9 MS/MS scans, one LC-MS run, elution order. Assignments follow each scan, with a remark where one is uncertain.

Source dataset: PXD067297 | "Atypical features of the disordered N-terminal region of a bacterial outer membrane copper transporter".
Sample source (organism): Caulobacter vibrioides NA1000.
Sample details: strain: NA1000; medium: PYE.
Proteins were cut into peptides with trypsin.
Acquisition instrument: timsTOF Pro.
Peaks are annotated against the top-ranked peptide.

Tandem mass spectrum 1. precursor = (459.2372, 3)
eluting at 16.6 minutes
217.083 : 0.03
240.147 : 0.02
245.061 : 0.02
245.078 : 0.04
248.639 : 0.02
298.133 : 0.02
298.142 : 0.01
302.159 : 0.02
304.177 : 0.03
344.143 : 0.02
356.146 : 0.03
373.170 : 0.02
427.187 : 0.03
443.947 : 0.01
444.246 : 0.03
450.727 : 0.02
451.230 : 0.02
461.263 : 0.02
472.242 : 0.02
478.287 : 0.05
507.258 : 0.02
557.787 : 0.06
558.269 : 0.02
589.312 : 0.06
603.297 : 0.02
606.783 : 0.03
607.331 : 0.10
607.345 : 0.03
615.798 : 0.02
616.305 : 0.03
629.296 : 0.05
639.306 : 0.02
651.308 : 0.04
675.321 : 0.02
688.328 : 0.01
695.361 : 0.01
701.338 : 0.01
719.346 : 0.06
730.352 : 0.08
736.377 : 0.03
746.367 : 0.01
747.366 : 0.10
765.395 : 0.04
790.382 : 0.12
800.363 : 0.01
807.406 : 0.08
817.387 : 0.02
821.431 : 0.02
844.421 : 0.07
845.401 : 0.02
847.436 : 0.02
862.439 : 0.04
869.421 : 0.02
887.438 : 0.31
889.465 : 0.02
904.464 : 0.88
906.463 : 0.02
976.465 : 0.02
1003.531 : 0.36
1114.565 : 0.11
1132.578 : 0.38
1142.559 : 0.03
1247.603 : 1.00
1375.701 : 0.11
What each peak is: y3 at 478.287, y4 at 607.331, y5 at 736.377, y6 at 807.406, y7 at 904.464, y8 at 1003.531, y9 at 1132.578, y10 at 1247.603, b3 at 373.170, b4 at 472.242, y3-NH3 at 461.263, y4-H2O at 589.312, y5-NH3 at 719.346, y6-NH3 at 790.382, y7-NH3 at 887.438, y9-H2O at 1114.565, y9-H2O²⁺ at 557.787, y9-NH3²⁺ at 558.269, y10-NH3²⁺ at 615.798, b3-NH3 at 356.146, a4 at 444.246, precursor at 1375.701, int(DE-CO) at 217.083, int(DE) at 245.078, int(PAE) at 298.142, int(FR) at 304.177, int(DEV) at 344.143, int(PAEEFR) at 730.352, y10-NH3²⁺ isotope at 616.305
Proposed sequence: KDEVPAEEFRR
Certainty: 99%
Formula: C59H94N18O20
Precursor mass error: +0.4 ppm
Observed mass: 1374.690 Da

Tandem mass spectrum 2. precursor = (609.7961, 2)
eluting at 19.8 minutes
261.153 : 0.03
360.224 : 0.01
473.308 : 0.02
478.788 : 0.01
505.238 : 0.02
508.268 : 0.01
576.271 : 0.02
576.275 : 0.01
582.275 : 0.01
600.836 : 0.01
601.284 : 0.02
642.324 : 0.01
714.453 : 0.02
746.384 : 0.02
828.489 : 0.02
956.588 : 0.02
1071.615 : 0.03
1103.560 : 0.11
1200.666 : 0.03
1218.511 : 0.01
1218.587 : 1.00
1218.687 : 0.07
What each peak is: y9 at 1103.560, b6 at 642.324, precursor-NH3²⁺ at 601.284, precursor at 1218.587
Proposed sequence: DRAEAVWSER
Certainty: 60%
Observed mass: 1217.578 Da
Likely also present: FDKNAAVIVNK (2+), giving y2 at 261.153, y3 at 360.224, y4 at 473.308, b4 at 505.238, b5 at 576.275, y7 at 714.453, b7 at 746.384, y8 at 828.489, y9 at 956.588, y10 at 1071.615

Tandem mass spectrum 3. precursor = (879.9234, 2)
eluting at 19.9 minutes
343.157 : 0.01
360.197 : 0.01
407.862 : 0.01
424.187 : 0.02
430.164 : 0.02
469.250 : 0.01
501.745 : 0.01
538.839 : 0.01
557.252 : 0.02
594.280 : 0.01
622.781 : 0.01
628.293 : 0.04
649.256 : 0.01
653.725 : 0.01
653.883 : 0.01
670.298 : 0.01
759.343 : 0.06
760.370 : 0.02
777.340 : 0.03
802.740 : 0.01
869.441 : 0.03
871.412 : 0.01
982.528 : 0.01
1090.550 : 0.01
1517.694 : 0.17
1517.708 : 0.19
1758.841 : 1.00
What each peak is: y3 at 360.197, y6 at 777.340, y13 at 1517.708, y13²⁺ at 759.343, b7 at 670.298, b9 at 869.441, b10 at 982.528, y10-NH3²⁺ at 594.280, precursor-NH3²⁺ at 871.412, precursor at 1758.841, int(PESDKA) at 628.293
Proposed sequence: AGIPESDKAIQC(cam)EANR
Certainty: 90%
Formula: C71H119N23O27S
Precursor mass error: -2.5 ppm
Observed mass: 1757.832 Da

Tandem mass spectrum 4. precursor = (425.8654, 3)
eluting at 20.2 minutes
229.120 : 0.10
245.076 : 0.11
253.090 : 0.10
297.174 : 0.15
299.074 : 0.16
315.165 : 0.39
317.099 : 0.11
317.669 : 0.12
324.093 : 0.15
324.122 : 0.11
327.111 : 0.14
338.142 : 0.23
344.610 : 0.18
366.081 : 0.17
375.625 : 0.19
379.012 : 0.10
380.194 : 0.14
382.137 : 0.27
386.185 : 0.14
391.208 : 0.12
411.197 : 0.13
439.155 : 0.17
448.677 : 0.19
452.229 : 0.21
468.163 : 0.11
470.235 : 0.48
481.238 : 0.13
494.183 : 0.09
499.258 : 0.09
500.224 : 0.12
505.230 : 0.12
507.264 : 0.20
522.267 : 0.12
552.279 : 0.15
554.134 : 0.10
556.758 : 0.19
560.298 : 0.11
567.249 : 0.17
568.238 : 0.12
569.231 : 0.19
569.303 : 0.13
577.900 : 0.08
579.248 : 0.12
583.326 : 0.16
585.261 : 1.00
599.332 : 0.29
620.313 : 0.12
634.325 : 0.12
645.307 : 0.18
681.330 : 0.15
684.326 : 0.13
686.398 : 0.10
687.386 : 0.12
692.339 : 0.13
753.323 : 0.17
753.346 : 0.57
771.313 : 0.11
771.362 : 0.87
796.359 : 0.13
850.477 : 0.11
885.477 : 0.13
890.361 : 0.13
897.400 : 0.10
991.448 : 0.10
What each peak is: y4 at 470.235, y5 at 585.261, y6 at 684.326, y7 at 771.362, y7²⁺ at 386.185, b4 at 505.230, y3-H2O at 315.165, y4-H2O at 452.229, y5-H2O at 567.249, y5-NH3 at 568.238, y7-H2O at 753.346, int(DHE) at 382.137, int(DHEG) at 439.155
Proposed sequence: FEDLSVDHEGK
Certainty: 90%
Formula: C55H82N14O21
Precursor mass error: -2.8 ppm
Observed mass: 1274.574 Da

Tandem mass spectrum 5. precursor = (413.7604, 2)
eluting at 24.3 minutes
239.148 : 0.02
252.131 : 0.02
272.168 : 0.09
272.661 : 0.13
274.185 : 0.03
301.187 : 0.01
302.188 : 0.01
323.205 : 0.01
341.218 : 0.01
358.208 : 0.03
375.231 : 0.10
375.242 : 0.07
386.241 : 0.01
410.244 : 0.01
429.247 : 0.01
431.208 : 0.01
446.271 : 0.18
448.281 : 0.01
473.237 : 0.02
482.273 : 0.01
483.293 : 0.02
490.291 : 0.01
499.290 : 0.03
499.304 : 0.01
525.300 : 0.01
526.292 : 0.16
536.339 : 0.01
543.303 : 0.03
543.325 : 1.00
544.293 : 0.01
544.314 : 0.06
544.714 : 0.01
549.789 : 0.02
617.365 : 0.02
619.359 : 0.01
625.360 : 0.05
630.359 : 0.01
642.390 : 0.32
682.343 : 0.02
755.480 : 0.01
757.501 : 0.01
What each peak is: y2 at 274.185, y3 at 375.231, y4 at 446.271, y5 at 543.325, y5²⁺ at 272.168, y6 at 642.390, y7 at 755.480, y3-NH3 at 358.208, y4-NH3 at 429.247, y5-NH3 at 526.292, y6-NH3 at 625.360
Proposed sequence: ALVPATVR
Certainty: 99%
Formula: C37H67N11O10
Precursor mass error: -1.2 ppm
Observed mass: 825.506 Da

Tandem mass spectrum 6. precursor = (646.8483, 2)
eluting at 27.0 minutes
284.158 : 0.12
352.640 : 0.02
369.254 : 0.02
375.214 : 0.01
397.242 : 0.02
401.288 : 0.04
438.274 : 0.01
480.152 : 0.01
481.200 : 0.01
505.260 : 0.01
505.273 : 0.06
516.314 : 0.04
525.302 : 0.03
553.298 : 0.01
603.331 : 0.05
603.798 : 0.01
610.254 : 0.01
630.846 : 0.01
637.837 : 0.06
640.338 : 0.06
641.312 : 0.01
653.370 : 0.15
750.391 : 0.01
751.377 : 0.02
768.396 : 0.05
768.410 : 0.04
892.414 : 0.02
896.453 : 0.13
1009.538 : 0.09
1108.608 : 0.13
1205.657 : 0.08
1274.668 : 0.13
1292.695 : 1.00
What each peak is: y3 at 401.288, y4 at 516.314, y5 at 653.370, y6 at 768.396, y7 at 896.453, y8 at 1009.538, y8²⁺ at 505.273, y9 at 1108.608, y10 at 1205.657, y10²⁺ at 603.331, b3 at 284.158, b4 at 397.242, b5 at 525.302, b8 at 892.414, y6-H2O at 750.391, y6-NH3 at 751.377, precursor-H2O²⁺ at 637.837, precursor at 1292.695, int(DHDL) at 481.200, int(PVLQD) at 553.298
Proposed sequence: SPVLQDHDLIR
Certainty: 99%
Formula: C56H93N17O18
Precursor mass error: -4.9 ppm
Observed mass: 1291.682 Da

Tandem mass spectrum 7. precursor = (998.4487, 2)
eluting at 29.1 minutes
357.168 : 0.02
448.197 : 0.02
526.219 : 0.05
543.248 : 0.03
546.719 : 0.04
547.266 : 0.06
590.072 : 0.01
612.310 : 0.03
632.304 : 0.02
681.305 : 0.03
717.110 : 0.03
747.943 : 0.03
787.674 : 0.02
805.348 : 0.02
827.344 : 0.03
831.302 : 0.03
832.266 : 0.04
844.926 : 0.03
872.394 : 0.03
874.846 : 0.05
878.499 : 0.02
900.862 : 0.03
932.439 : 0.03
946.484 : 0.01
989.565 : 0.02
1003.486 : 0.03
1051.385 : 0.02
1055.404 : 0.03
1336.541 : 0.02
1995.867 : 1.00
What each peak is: y6 at 632.304, y10²⁺ at 526.219, b4 at 448.197, b5 at 547.266
Proposed sequence: (pyro)-QHQAVLDAVSC(cam)GDAEGAER
Certainty: 90%
Formula: C80H126N26O32S
Precursor mass error: +3.8 ppm
Observed mass: 1994.883 Da

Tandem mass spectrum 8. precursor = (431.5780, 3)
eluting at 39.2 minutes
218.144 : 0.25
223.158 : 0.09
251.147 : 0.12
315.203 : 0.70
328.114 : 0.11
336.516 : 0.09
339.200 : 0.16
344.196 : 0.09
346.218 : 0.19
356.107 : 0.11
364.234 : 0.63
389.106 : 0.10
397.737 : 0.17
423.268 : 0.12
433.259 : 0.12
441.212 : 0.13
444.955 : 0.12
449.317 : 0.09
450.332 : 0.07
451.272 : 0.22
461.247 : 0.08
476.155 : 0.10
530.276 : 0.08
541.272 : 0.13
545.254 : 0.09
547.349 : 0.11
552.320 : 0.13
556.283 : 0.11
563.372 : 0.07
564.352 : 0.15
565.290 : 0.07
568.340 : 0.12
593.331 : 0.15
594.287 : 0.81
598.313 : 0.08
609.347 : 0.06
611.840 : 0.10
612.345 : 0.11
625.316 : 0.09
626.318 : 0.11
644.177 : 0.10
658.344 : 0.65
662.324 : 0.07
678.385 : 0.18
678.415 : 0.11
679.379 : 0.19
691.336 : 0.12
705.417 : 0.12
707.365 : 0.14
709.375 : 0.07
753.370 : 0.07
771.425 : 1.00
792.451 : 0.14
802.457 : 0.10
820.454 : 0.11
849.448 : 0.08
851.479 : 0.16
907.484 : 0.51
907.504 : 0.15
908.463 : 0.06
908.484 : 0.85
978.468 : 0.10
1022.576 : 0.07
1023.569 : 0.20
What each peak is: y3 at 315.203, y5 at 545.254, y6 at 658.344, y7 at 771.425, y8 at 908.484, int(DDP) at 328.114, int(ILH) at 364.234
Proposed sequence: ASILHLLDDPAK
Certainty: 90%
Formula: C58H97N15O18
Precursor mass error: -1.1 ppm
Observed mass: 1291.712 Da

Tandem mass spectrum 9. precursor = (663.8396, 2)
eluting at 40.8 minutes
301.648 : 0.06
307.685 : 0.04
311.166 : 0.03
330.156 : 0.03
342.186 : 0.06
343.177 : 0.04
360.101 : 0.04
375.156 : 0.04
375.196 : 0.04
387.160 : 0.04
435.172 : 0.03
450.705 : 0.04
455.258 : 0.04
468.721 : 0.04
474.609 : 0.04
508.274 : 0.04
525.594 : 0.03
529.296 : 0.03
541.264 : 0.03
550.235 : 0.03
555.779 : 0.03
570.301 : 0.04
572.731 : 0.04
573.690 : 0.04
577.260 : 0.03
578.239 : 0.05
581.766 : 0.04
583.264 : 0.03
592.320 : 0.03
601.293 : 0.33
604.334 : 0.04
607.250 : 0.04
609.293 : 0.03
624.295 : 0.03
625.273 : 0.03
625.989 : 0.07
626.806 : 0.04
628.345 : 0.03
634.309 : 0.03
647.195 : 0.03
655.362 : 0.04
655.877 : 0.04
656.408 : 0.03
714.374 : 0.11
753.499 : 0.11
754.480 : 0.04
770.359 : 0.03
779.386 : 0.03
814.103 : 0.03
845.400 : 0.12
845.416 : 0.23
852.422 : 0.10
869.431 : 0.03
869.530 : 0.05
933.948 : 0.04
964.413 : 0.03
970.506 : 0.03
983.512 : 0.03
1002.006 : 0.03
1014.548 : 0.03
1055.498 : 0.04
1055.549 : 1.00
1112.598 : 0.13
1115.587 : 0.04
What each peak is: y3 at 375.196, y5 at 601.293, y6 at 714.374, y7 at 845.416, y9 at 1055.549
Proposed sequence: DGVPIMLPEEAR
Certainty: 90%
Formula: C57H95N15O19S
Precursor mass error: -0.2 ppm
Observed mass: 1325.665 Da